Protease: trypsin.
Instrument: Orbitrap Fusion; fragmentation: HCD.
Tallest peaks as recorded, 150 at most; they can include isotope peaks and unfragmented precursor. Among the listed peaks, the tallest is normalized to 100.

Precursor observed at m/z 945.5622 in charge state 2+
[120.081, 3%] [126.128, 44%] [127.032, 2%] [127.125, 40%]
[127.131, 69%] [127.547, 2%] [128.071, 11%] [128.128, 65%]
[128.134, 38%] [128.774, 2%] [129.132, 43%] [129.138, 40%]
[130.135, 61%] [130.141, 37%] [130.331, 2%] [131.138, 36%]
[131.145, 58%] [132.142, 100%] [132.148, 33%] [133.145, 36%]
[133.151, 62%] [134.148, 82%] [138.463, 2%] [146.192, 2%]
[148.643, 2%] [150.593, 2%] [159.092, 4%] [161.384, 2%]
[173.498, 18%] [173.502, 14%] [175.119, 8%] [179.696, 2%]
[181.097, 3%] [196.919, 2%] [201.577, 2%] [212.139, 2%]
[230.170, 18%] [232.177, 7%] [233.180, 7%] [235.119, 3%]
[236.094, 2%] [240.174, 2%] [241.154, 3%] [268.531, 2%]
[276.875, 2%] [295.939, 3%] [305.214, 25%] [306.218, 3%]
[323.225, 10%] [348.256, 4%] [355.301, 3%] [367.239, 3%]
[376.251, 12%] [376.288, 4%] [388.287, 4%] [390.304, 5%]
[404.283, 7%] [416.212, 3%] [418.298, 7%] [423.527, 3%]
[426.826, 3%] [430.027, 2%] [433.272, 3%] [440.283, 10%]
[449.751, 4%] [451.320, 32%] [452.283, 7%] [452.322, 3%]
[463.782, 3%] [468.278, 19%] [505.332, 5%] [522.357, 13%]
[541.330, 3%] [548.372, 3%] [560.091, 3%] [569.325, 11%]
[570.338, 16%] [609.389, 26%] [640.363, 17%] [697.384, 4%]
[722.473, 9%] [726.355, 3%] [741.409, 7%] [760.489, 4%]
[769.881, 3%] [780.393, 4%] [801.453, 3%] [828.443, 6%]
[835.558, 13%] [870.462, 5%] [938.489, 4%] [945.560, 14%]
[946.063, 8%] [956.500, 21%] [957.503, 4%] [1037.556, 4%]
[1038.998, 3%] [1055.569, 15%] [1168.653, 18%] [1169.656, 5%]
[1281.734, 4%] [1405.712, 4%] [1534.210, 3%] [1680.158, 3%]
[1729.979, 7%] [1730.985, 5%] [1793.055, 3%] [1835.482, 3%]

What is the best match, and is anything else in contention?
(tmtpro)-YTATSQVLLSAK(tmtpro), firm

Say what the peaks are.
- y1, 451.320
- y2, 522.357
- y3, 609.389
- y4, 722.473
- y5, 835.558
- b1, 468.278
- b2, 569.325
- b3, 640.363
- b4, 741.409
- b5, 828.443
- b6, 956.500
- b7, 1055.569
- b8, 1168.653
- b9, 1281.734
- y2-NH3, 505.332
- b6-H2O, 938.489
- b7-H2O, 1037.556
- a1, 440.283
- a2, 541.330
- p++, 945.560
- internal-TSQV, 416.212
- tag ion, 305.214
- reporter, 126.128
- reporter, 127.125
- reporter, 127.131
- reporter, 128.128
- reporter, 128.134
- reporter, 129.132
- reporter, 129.138
- reporter, 130.135
- reporter, 130.141
- reporter, 131.138
- reporter, 131.145
- reporter, 132.142
- reporter, 132.148
- reporter, 133.145
- reporter, 133.151
- reporter, 134.148
- tag ion isotope, 306.218
- y1 isotope, 452.322
- p++ isotope, 946.063
- b6 isotope, 957.503
- b8 isotope, 1169.656

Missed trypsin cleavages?
None were missed.

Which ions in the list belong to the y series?
y1, y2, y3, y4 and y5.

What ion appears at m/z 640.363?
Identity of m/z 640.363: b3 - the first 3 residues (YTA), charge 1+.

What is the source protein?
Igh-6 protein (Igh-6, Q569B3), residues 207 to 218 (shared; other genes: 2).